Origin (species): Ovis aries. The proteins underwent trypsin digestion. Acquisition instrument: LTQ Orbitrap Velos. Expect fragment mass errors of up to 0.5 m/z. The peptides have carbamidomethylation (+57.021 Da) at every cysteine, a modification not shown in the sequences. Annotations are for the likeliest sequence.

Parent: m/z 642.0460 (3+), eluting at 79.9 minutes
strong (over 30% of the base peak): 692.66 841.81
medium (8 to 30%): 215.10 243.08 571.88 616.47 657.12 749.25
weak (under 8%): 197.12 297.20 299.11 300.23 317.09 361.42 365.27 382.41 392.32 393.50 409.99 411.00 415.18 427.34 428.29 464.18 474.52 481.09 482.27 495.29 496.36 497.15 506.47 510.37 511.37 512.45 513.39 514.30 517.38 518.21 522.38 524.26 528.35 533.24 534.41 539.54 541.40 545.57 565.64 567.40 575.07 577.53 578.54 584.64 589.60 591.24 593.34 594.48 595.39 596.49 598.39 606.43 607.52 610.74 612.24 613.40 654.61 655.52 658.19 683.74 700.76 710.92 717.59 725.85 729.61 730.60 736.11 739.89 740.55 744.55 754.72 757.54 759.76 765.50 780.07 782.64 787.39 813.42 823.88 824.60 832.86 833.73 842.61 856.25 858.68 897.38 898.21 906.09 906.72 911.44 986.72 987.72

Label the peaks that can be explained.
545.57 = y5, 616.47 = y6 +A, 729.61 = y7 +L, 986.72 = y9 +QE, 571.88 = y10^2+ +R, 657.12 = y12^2+ +GL, 692.66 = y13^2+ +A, 749.25 = y14^2+ +L, 841.81 = y16^2+ +GQ, 906.09 = y17^2+ +E, 243.08 = b2 +LE, 428.29 = b4 +GQ, 541.40 = b5 +L, 595.39 = b6-17, 215.10 = a2, 730.60 = y7 13C, 987.72 = y9 13C

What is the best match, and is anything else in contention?
LEGQLAGLRQELAALTLK - 0.99

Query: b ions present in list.
b2, b4 and b5.